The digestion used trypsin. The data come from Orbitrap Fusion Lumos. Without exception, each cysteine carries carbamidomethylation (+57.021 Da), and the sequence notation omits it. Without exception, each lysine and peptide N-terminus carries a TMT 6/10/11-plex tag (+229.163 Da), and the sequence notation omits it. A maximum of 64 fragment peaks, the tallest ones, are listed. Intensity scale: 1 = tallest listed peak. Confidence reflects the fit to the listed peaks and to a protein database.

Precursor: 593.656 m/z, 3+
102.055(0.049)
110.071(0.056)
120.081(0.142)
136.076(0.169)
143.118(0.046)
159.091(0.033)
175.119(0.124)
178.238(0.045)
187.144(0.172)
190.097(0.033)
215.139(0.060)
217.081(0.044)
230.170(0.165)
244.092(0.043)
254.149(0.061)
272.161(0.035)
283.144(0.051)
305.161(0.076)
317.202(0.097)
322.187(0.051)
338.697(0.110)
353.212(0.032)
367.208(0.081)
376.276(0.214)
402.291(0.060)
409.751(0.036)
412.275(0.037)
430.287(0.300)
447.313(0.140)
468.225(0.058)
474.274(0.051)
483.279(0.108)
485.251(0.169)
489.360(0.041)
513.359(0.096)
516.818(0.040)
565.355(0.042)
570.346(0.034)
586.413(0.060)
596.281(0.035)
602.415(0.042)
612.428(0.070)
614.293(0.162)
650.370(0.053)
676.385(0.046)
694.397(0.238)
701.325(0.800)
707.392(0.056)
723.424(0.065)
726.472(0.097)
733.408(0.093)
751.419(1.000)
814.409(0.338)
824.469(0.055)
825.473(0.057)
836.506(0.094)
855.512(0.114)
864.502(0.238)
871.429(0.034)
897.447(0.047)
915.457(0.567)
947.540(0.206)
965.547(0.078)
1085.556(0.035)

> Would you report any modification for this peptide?
No, nothing to report.

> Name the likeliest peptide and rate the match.
SIYTGITLSEYFR
Chance of being right: 0.99

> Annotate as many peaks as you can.
175.119,y1
322.187,y2
485.251,y3
614.293,y4
701.325,y5
814.409,y6
915.457,y7
1085.556,y9
317.202,b1
430.287,b2
694.397,b4
751.419,b5
864.502,b6
965.547,b7
305.161,y2-NH3
468.225,y3-NH3
596.281,y4-H2O
897.447,y7-H2O
412.275,b2-H2O
676.385,b4-H2O
733.408,b5-H2O
947.540,b7-H2O
402.291,a2
565.355,a3
723.424,a5
836.506,a6
187.144,int(IT-CO)
215.139,int(IT)
217.081,int(SE)
254.149,int(TGI-H2O)
272.161,int(TGI)
102.055,imm E
120.081,imm F
136.076,imm Y
230.170,cleaved tag

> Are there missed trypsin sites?
Missed sites: 0.

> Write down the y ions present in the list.
y1, y2, y3, y4, y5, y6, y7 and y9.

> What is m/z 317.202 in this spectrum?
The identity of the m/z 317.202 peak is b1: the first residue (S), charge 1+.